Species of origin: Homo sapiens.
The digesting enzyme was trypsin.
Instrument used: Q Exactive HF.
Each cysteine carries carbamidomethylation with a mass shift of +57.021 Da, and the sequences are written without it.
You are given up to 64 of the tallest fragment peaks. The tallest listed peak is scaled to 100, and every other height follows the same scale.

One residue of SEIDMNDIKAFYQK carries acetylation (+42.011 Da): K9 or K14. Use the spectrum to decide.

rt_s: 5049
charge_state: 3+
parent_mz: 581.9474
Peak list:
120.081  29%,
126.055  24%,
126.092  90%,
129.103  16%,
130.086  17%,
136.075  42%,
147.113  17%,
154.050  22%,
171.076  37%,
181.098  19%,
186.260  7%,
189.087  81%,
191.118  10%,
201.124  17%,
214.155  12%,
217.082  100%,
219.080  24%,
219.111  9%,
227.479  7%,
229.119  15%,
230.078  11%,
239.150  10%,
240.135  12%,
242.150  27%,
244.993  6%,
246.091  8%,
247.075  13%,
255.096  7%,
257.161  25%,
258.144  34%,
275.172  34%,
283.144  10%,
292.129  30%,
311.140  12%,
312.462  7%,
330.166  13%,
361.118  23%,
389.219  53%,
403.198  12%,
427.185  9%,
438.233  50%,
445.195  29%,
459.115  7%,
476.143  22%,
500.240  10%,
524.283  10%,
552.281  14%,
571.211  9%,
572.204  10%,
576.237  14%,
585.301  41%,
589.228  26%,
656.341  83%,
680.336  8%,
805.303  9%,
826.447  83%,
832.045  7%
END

The site of modification is K9; the peptide is SEIDMNDIK[Acetyl]AFYQK. Checked against y(3) at 438.233, y(4) at 585.301 and y(5) at 656.341: K9 fits, no fit for K14.

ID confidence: 99%
Peak labels: 120.081 immonium F | 126.092 immonium K(ac)-NH3 | 129.103 y(1)-H2O | 130.086 y(1)-NH3 | 136.075 immonium Y | 147.113 y(1) | 189.087 a(2) | 191.118 internal AF-CO | 201.124 internal ID-CO | 214.155 internal K[Acetyl]A-CO | 217.082 b(2) | 219.080 internal DM-CO | 219.111 internal AF | 229.119 internal ID | 230.078 internal ND | 242.150 internal K[Acetyl]A | 246.091 internal MN | 247.075 internal DM | 257.161 y(2)-H2O | 258.144 y(2)-NH3 | 275.172 y(2) | 283.144 internal FY-CO | 292.129 internal YQ | 311.140 internal FY | 330.166 b(3) | 361.118 internal DMN | 389.219 internal K[Acetyl]AF | 427.185 b(4)-H2O | 438.233 y(3) | 445.195 b(4) | 476.143 internal DMND | 552.281 internal K[Acetyl]AFY | 576.237 b(5) | 585.301 y(4) | 656.341 y(5) | 805.303 b(7) | 826.447 y(6)